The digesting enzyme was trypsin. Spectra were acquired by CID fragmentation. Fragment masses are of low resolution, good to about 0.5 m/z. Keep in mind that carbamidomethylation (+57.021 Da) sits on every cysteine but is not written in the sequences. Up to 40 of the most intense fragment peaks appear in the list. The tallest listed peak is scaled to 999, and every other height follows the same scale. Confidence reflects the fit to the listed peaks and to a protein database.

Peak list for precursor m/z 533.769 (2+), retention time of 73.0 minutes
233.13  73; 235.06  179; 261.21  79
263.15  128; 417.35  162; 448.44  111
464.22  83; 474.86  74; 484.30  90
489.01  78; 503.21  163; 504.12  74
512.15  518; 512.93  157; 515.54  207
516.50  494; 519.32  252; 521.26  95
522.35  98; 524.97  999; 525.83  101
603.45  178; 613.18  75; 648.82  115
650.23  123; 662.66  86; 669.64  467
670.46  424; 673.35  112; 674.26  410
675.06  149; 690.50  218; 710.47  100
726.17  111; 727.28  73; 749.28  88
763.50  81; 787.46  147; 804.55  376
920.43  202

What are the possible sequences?
DFNSWVK[Carbamyl]K
How sure: fairly high

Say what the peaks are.
524.97: prec-H2O^2, 804.55: y6, 690.50: y5, 920.43: b7, 235.06: a2, 603.45: y4, 417.35: y3, 787.46: y6-NH3, 263.15: b2, 650.23: b5, 749.28: b6, 464.22: b4

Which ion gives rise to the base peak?
m/z 524.97 corresponds to prec-H2O^2, i.e. the whole peptide after loss of water.

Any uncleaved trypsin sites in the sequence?
None.

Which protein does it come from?
Quinol oxidase subunit 2 (qoxA, P34957), residues 233 to 240.

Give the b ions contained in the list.
b2, b4, b5, b6 and b7.